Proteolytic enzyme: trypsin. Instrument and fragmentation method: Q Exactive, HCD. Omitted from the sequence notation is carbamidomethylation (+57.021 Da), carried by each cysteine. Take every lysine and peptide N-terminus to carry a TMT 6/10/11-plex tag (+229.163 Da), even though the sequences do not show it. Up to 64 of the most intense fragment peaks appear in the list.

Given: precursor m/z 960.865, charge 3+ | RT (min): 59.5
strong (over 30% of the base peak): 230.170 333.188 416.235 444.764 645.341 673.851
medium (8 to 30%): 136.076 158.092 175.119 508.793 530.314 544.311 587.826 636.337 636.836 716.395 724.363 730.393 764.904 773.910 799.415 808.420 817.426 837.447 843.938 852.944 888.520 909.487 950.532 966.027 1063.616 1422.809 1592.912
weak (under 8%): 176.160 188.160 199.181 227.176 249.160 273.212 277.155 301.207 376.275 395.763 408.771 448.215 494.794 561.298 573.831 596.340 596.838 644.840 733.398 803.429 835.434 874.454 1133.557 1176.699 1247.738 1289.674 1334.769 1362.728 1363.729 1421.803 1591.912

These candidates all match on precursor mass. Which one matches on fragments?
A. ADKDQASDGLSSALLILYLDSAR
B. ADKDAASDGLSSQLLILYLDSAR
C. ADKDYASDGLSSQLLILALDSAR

The answer is A.

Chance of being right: 99%
Fragment ions: imm(Y) 136.076 | y1-NH3 158.092 | y1 175.119 | internal LL-CO 199.181 | internal LL 227.176 | whole tag 230.170 | internal LY-CO 249.160 | a1 273.212 | internal LY 277.155 | b1 301.207 | y3 333.188 | b2 416.235 | b4 2+ 444.764 | y4 448.215 | b5 2+ 508.793 | b6 2+ 544.311 | y5 561.298 | b7 2+ 587.826 | b8-H2O 2+ 636.337 | b8-H2O 2+ 13C 636.836 | b8 2+ 645.341 | b9 2+ 673.851 | y6 724.363 | b10 2+ 730.393 | b11-H2O 2+ 764.904 | b11 2+ 773.910 | b12-H2O 2+ 808.420 | b12 2+ 817.426 | y7 837.447 | b13-H2O 2+ 843.938 | b13 2+ 852.944 | b4 888.520 | b14 2+ 909.487 | y8 950.532 | b15 2+ 966.027 | y9 1063.616 | y10 1176.699 | y11 1247.738 | b8 1289.674 | y12 1334.769 | y13 1421.803 | y13 13C 1422.809 | y15 1591.912 | y15 13C 1592.912